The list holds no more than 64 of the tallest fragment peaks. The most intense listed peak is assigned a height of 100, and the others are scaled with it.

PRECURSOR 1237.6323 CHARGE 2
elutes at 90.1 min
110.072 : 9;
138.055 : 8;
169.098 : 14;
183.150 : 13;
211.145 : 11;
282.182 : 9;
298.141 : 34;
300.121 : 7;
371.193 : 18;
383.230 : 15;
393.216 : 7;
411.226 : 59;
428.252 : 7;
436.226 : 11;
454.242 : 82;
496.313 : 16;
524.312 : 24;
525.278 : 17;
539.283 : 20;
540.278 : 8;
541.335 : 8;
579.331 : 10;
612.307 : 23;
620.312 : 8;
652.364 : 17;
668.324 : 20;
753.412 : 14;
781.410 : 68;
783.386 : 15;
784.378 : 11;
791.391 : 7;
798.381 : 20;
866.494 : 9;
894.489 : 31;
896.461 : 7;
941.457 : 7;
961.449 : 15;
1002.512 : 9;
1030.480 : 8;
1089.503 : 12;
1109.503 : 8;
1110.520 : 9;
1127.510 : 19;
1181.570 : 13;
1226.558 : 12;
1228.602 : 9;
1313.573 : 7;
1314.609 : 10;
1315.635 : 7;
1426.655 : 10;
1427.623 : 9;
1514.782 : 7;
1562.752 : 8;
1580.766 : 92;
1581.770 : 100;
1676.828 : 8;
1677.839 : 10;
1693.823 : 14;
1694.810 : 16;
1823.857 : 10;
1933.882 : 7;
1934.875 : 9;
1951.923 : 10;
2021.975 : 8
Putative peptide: LPAELQELPGLSHQYWSAPSDK(+8.01)
Confidence: confident
Other candidates: n/a
Calculated mass: 2473.2369 Da | Explained intensity: 79% | Protein match: DNA repair nuclease/redox regulator APEX1 (APEX1, P27695) | Position in protein: 104-125 | Taxon: Homo sapiens | Observed mass: 2473.250 Da | Order taken from the database: L1-P2, P9-S12, P19-K22
Annotation:
454.242 → y(4)
525.278 → y(5)
612.307 → y(6)
798.381 → y(7)
961.449 → y(8)
1089.503 → y(9)
1226.558 → y(10)
1580.766 → y(14)
1693.823 → y(15)
211.145 → b(2)
282.182 → b(3)
411.226 → b(4)
524.312 → b(5)
652.364 → b(6)
781.410 → b(7)
894.489 → b(8)
436.226 → y(4)-H2O
1562.752 → y(14)-H2O
1676.828 → y(15)-NH3
1933.882 → y(17)-NH3
393.216 → b(4)-H2O
1002.512 → b(18)-NH3++
183.150 → a(2)
383.230 → a(4)
496.313 → a(5)
753.412 → a(7)
866.494 → a(8)
1228.602 → precursor-H2O++
169.098 → internal PA
298.141 → internal PAE
300.121 → internal PSD
371.193 → internal ELQ
539.283 → internal PAELQ
620.312 → internal PGLSHQ
668.324 → internal PAELQE
110.072 → H immonium
1581.770 → y(14) isotope
1677.839 → y(15)-NH3 isotope
1934.875 → y(17)-NH3 isotope

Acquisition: Taxon: Homo sapiens. Sample details: strain: SNU-16; material: cells; health: stomach cancer; fraction: fraction 6. Protease: trypsin. Fragmentation was carried out by HCD, with Q Exactive as the instrument.